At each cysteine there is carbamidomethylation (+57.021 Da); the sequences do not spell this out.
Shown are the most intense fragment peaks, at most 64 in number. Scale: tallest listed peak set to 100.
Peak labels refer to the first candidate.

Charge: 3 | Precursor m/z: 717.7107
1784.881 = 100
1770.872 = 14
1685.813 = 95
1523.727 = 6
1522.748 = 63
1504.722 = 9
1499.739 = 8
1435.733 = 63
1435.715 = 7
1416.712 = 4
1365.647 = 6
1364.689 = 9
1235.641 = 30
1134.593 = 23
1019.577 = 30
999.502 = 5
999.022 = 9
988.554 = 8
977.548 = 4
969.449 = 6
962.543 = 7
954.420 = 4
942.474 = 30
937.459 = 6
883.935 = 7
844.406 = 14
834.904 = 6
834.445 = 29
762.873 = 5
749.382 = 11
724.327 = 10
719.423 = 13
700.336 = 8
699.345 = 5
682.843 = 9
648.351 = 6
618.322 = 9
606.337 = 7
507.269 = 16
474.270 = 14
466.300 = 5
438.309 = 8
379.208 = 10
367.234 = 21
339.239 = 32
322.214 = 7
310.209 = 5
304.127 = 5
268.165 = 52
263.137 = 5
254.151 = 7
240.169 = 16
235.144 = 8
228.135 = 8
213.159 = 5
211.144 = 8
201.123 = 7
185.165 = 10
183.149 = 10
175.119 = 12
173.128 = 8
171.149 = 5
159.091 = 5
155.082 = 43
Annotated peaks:
y1	175.119
y3	379.208
y4	507.269
y5	606.337
y6	719.423
y7	834.445
y8	962.543
y10	1134.593
y11	1235.641
y11^2+	618.322
y12	1364.689
y12^2+	682.843
y13	1435.715
y14	1522.748
y15	1685.813
y16	1784.881
y17^2+	942.474
y18^2+	999.022
b2	155.082
b3	268.165
b4	367.234
b5	466.300
y14-18	1504.722
y15-17^2+	834.904
y16-18^2+	883.935
a3	240.169
a4	339.239
a5	438.309
int. PL-28	183.149
int. LV-28	185.165
int. PL	211.144
int. LV	213.159
int. VQ	228.135
int. VY-28	235.144
int. VY	263.137
Ranking:
* GPLVVYSAETDGKDLVQGFR - almost certain
Chemical formula: C96H151N25O31 | Precursor error: +4.4 ppm | Matched intensity: 72% | Cleavages seen: 16 of 19 | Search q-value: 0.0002 | Protein match: Large ribosomal subunit protein uL4 C-terminal domain-containing protein (SMACR_02606, A0A8S9A057) | Residues: 206-225 | Measured neutral mass: 2150.110 Da

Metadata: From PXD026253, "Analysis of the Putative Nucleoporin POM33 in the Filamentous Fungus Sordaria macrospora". This sample is of Sordaria macrospora origin. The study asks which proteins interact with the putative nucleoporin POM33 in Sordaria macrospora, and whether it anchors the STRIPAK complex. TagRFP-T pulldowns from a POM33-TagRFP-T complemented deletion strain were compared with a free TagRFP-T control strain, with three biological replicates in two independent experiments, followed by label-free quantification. Sample details: material: mycelium; medium: biomalt maize medium (BMM), liquid; time: 3 days growth; extract: anti-TagRFP-T pulldown, in-gel tryptic digest. Protease: trypsin. Source instrument: Q Exactive HF. Processing: isotope clusters collapsed and converted to charge 1; other peaks left as measured.